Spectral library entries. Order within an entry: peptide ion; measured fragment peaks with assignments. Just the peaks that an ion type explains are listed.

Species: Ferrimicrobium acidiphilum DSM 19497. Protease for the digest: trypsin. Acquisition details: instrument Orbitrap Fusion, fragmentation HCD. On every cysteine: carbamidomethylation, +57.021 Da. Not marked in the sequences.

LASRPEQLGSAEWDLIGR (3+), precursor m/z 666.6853
[157.133, 9] <a2>
[159.076, 4] <int AS>
[159.091, 15] <Imm-W>
[173.092, 3] <int AE-CO>
[175.119, 3] <y1>
[185.128, 11] <b2>
[201.086, 5] <int AE>
[232.140, 22] <y2>
[302.113, 3] <int WD>
[345.224, 18] <y3>
[355.162, 3] <int PEQ>
[371.697, 12] <y6-NH3²⁺>
[380.210, 6] <y6²⁺>
[391.712, 17] <b7²⁺>
[428.261, 7] <b4>
[448.254, 14] <b8²⁺>
[458.308, 29] <y4>
[467.760, 3] <b9-H2O²⁺>
[468.252, 4] <b9-NH3²⁺>
[476.765, 11] <b9²⁺>
[511.275, 22] <b10-H2O²⁺>
[520.280, 20] <b10²⁺>
[546.794, 14] <b11-H2O²⁺>
[555.798, 6] <b11²⁺>
[556.308, 4] <y5-NH3>
[573.336, 54] <y5>
[611.315, 6] <b12-H2O²⁺>
[620.321, 8] <b12²⁺>
[654.358, 10] <b6>
[660.682, 5] <precursor-H2O³⁺>
[661.016, 11] <precursor-NH3³⁺>
[713.363, 4] <b13²⁺>
[759.415, 100] <y6>
[770.875, 7] <b14²⁺>
[782.417, 57] <b7>
[827.417, 3] <b15²⁺>
[855.428, 3] <y15-NH3²⁺>
[867.505, 6] <a8>
[870.449, 7] <y7-H2O>
[883.966, 3] <b16²⁺>
[884.471, 4] <b16²⁺+i>
[888.459, 62] <y7>
[895.502, 28] <b8>
[898.459, 8] <y16-H2O²⁺>
[898.958, 11] <y16-NH3²⁺>
[907.466, 30] <y16²⁺>
[942.986, 12] <y17²⁺>
[943.485, 24] <y17²⁺+i>
[952.522, 26] <b9>
[959.496, 33] <y8>
[1021.539, 6] <b10-H2O>
[1039.553, 18] <b10>
[1046.528, 25] <y9>
[1082.596, 5] <a11>
[1085.539, 10] <y10-H2O>
[1103.550, 46] <y10>
[1110.590, 20] <b11>
[1211.633, 3] <a12>
[1216.628, 7] <y11>
[1221.620, 3] <b12-H2O>
[1222.628, 4] <b12-H2O+i>
[1239.634, 33] <b12>
Chance of being right: 99%

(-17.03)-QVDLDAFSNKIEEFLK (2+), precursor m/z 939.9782
[183.113, 5] <a2>
[229.117, 7] <int DL>
[260.197, 27] <y2>
[326.135, 17] <b3>
[344.145, 21] <int DLD>
[407.266, 35] <y3>
[411.224, 30] <a4>
[415.183, 5] <int DLDA>
[439.219, 37] <b4>
[536.310, 31] <y4>
[554.247, 79] <b5>
[625.283, 78] <b6>
[627.844, 20] <y10²⁺>
[647.342, 6] <y5-H2O>
[663.361, 81] <y11²⁺>
[665.351, 29] <y5>
[720.873, 30] <y12²⁺>
[721.376, 31] <y12²⁺+i>
[736.853, 6] <b13²⁺>
[760.428, 8] <y6-H2O>
[772.348, 17] <b7>
[777.418, 40] <y13²⁺>
[777.917, 45] <y13²⁺+i>
[834.928, 18] <y14²⁺>
[859.391, 7] <b8>
[906.533, 13] <y7>
[930.974, 31] <precursor-H2O²⁺>
[931.475, 56] <precursor-NH3²⁺>
[1020.576, 21] <y8>
[1090.571, 7] <y9-NH3>
[1107.607, 100] <y9>
[1214.603, 28] <b11>
[1254.675, 74] <y10>
[1325.711, 51] <y11>
[1343.654, 24] <b12>
[1440.738, 34] <y12>
[1441.739, 35] <y12+i>
[1472.694, 45] <b13>
[1619.760, 20] <b14>
[1620.767, 23] <b14+i>
[1732.853, 14] <b15>
Chance of being right: 99%